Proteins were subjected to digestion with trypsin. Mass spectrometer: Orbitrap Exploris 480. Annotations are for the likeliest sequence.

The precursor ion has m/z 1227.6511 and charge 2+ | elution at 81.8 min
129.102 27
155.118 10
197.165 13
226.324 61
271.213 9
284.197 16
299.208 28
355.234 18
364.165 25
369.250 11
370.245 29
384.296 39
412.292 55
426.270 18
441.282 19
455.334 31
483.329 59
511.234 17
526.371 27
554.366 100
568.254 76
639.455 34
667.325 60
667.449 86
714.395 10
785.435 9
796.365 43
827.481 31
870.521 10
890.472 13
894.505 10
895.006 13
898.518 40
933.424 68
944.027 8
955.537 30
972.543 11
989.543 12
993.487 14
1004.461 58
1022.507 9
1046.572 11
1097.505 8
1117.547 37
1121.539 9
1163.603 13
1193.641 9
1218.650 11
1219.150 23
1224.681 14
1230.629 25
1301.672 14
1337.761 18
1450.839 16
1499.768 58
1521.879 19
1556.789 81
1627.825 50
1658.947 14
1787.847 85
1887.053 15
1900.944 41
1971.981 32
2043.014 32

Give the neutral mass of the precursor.
2453.288 Da, from (m/z − 1.00728) × 2.

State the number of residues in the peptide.
The peptide has 24 residues.

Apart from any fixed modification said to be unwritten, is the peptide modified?
Yes, the peptide carries carbamidomethylation on C8 and carbamidomethylation on C23.

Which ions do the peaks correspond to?
m/z 554.37: b6
m/z 667.45: b7
m/z 1787.85: y17
m/z 1556.79: y15
m/z 568.25: y5
m/z 933.42: y8
m/z 667.33: y6
m/z 483.33: b5
m/z 1499.77: y14
m/z 1004.46: y9
m/z 412.29: b4
m/z 1627.83: y16
m/z 796.37: y7
m/z 1900.94: y18
m/z 898.52: b9
m/z 384.30: a4
m/z 1117.55: y10
m/z 639.46: a7
m/z 1971.98: y19
m/z 2043.01: y20
m/z 455.33: a5
m/z 827.48: b8
m/z 955.54: b10
m/z 299.21: b3
m/z 129.10: y1-H2O
m/z 526.37: a6
m/z 1230.63: y11
m/z 364.17: y3
m/z 1219.15: parent-NH3++
m/z 1521.88: b16
m/z 355.23: int. GLIA
m/z 1337.76: b14
m/z 511.23: y4
m/z 1450.84: b15
m/z 284.20: int. GLI
m/z 1887.05: b19
m/z 1658.95: b17
m/z 1301.67: y12
m/z 1224.68: b13
m/z 1163.60: y23++
m/z 369.25: int. LIAA
m/z 1218.65: parent-H2O++
m/z 972.54: b20++
m/z 870.52: a9
m/z 271.21: a3
m/z 944.03: b19++

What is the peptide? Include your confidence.
  KGLIAAIC(cam)AGPTALLAHEVGFGC(cam)K | high

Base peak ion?
The ion b6 accounts for m/z 554.366: the first 6 residues (KGLIAA), charge 1+.